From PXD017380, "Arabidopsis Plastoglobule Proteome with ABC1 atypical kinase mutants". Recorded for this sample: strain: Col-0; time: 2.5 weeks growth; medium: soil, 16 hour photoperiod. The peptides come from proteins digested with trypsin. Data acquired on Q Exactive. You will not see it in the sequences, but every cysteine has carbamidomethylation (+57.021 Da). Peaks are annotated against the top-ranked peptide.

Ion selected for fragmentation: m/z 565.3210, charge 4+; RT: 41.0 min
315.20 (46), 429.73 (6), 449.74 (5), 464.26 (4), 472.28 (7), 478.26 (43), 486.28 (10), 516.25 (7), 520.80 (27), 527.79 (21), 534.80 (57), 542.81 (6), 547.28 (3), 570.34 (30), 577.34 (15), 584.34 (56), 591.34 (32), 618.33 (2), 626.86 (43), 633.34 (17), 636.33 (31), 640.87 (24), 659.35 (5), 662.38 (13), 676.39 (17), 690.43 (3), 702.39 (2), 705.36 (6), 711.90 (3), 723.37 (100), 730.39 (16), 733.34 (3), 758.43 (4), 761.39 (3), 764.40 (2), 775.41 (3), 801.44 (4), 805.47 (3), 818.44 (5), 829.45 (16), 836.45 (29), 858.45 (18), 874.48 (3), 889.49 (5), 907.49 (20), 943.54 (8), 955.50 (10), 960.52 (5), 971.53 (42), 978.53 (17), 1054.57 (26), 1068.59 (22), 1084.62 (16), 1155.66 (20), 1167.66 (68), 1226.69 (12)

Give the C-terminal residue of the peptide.
K, lysine.

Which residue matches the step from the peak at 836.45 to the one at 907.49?
The residue matching the gap of 71.04 is alanine (A), residue mass 71.04.

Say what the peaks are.
y3+ +PAK 315.20 | y4+ +Y 478.26 | y6+ +AS 636.33 | y7+ +S 723.37 | y8+ +L 836.45 | y9+ +A 907.49 | y10+ +A 978.53 | b7+ 758.43 | b8+ +A 829.45 | b11+ +PAG 1054.57 | b11++ 527.79 | b12+ +L 1167.66 | b12++ 584.34 | b13++ +I 640.87 | b14++ +A 676.39 | b15++ +A 711.90 | y5-H2O+ 547.28 | y6-H2O+ 618.33 | y7-H2O+ 705.36 | y8-H2O+ 818.44 | y9-H2O+ 889.49 | y10-H2O+ 960.52 | int PVVEHA 633.34 | int PPVVEH 659.35

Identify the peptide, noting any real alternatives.
VPPVVEHAPAGLIAALSASYPAK
Estimated confidence: almost certain, 99%

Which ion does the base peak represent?
Ion y7+ is the peak at m/z 723.37: the last 7 residues (SASYPAK), charge 1+.

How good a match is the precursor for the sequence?
theoretical_mz=565.3190; error=+3.5 ppm.

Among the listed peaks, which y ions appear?
y3, y4, y6, y7, y8, y9 and y10.

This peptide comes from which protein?
Protein TIC 55, chloroplastic (TIC55, Q9SK50), residues 423 to 445; it is shared, with other genes numbering 1.